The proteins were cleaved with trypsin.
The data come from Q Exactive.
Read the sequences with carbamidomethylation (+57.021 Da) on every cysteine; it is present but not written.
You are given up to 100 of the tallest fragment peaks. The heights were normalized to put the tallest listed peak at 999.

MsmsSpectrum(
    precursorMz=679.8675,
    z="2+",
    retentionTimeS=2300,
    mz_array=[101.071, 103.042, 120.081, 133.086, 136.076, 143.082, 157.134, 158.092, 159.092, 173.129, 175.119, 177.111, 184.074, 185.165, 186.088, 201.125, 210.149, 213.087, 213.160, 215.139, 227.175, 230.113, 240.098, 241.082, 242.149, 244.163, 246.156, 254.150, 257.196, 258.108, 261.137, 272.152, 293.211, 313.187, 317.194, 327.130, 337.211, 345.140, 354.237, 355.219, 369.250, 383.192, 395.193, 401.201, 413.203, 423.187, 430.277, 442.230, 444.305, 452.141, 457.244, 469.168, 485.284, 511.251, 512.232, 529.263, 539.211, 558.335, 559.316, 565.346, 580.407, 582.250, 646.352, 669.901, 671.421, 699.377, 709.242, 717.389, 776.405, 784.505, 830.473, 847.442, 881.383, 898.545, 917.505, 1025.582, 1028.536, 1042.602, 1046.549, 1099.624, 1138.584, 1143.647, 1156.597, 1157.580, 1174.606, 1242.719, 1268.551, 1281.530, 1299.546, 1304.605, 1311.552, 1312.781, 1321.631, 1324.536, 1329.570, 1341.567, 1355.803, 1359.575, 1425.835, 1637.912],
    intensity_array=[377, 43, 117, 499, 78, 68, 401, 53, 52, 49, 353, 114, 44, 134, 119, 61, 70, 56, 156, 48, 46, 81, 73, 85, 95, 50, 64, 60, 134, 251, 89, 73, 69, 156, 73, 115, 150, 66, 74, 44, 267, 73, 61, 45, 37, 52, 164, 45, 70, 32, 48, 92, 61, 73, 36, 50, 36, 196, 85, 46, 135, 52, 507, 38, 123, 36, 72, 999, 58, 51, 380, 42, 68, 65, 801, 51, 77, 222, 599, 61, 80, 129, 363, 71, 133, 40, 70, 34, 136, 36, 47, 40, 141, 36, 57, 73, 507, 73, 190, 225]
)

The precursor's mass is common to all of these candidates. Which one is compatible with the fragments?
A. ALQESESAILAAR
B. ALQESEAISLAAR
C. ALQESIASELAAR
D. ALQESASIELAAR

Candidate C.

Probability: 99%
Interpreted peaks:
immonium Q 101.071
int(AA) 143.082
a2 157.134
y1-NH3 158.092
int(SI-CO) 173.129
y1 175.119
int(SI) 201.125
int(QE-CO) 230.113
int(QE-H2O) 240.098
int(LQ) 242.149
y2 246.156
int(QE) 258.108
b3 313.187
y3 317.194
int(QES-H2O) 327.130
int(QES) 345.140
int(ESIA) 401.201
y4 430.277
b4 442.230
b5-H2O 511.251
b5-NH3 512.232
b5 529.263
y5 559.316
y6 646.352
y7-H2O 699.377
y7 717.389
y8 830.473
y9 917.505
y10-H2O 1028.536
y10 1046.549
y11-H2O 1156.597
y11-NH3 1157.580
y11 1174.606